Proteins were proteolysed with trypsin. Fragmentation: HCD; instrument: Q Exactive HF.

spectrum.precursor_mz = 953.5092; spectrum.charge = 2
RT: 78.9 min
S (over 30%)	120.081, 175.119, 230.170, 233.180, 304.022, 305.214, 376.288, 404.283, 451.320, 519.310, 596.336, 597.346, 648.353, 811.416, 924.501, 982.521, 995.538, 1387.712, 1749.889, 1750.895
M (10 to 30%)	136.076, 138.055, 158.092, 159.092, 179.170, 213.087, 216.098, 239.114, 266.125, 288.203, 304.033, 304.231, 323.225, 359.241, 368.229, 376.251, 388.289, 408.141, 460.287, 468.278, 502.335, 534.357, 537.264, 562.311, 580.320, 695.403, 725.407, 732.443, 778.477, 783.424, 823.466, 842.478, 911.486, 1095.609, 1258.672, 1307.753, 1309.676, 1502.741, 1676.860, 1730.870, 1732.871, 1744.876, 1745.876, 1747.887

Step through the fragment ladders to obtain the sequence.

Neutral mass 1905.004 Da (precursor m/z 953.5092, 2+).

y series, C-terminal end first, starting from the mass of water plus a proton (19.018):
y1 175.119: +156.101 = R
y2 288.203: +113.084 = L/I
y3 359.241: +71.038 = A
y4 460.287: +101.046 = T
y5 597.346: +137.059 = H
y6 725.407: +128.061 = Q
y7 911.486: +186.079 = W
y8 982.521: +71.035 = A
y9 1095.609: +113.088 = L/I
y10 1258.672: +163.063 = Y
y11 1387.712: +129.040 = E
y12 1502.741: +115.029 = D
Last y ion to MH+: 403.27 = V with the terminal +304.21

With a proton (1.007) as the starting point, the b ladder from the N-terminus reads:
b1 404.283: +403.276 = V with the terminal +304.21
b2 519.310: +115.027 = D
b3 648.353: +129.043 = E
b4 811.416: +163.063 = Y
b5 924.501: +113.085 = L/I
b6 995.538: +71.037 = A
b8 1309.676: +314.138 = a gap that could be Q + W

The peptide matched here is (+304.21)-VDEYLAWQHTALR; its mass is calculated as 1905.007 Da. The steps do not tell L from I, so the letters chosen there are not shown by the ladders.

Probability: 99%
Peak labels: immonium Y = 136.08 | y1-NH3 = 158.09 | immonium W = 159.09 | y1 = 175.12 | internal HT = 239.11 | internal QH = 266.13 | y2 = 288.20 | cleaved tag = 305.21 | y3 = 359.24 | a1 = 376.29 | b1 = 404.28 | internal DEY = 408.14 | y4 = 460.29 | b2 = 519.31 | y5-NH3 = 580.32 | y5 = 597.35 | b3 = 648.35 | y6 = 725.41 | a4 = 783.42 | b4 = 811.42 | y7 = 911.49 | b5 = 924.50 | y8 = 982.52 | b6 = 995.54 | y9 = 1095.61 | y10 = 1258.67 | b8 = 1309.68 | y11 = 1387.71 | y12 = 1502.74